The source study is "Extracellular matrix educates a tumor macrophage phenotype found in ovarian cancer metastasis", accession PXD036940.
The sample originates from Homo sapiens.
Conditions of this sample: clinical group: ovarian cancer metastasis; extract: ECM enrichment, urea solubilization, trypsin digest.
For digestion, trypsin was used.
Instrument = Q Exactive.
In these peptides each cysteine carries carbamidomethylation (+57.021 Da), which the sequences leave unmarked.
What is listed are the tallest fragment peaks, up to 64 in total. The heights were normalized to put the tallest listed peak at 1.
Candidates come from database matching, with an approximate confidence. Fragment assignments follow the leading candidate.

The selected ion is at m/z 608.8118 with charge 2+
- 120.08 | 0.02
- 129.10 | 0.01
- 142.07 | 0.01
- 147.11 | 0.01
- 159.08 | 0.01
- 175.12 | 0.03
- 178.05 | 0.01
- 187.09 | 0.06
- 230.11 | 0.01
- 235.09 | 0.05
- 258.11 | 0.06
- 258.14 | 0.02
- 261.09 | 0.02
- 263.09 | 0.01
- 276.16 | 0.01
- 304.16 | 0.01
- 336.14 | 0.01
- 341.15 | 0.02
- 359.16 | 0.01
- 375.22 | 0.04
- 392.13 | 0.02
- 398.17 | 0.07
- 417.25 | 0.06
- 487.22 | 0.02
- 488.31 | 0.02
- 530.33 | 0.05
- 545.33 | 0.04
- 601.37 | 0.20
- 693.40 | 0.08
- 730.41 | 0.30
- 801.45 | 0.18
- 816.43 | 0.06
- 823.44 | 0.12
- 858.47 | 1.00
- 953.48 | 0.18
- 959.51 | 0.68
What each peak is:
| m/z | ion |
|---|---|
| 175.12 | y1+ +R |
| 304.16 | y2+ +E |
| 417.25 | y3+ +L |
| 530.33 | y4+ +L |
| 601.37 | y5+ +A |
| 730.41 | y6+ +E |
| 801.45 | y7+ +A |
| 858.47 | y8+ +G |
| 959.51 | y9+ +T |
| 258.11 | b2+ +[Carbamyl]-DV |
| 359.16 | b3+ +T |
| 487.22 | b5+ +GA |
| 341.15 | b3-H2O+ |
| 398.17 | b4-H2O+ |
| 230.11 | a2+ |
| 159.08 | internal TG |
| 258.14 | internal VTG |
Match: [Carbamyl]-DVTGAEALLER [highly likely]
Organism: Homo sapiens | Neutral mass: 1215.609 Da | Order not shown by the fragments: D1-V2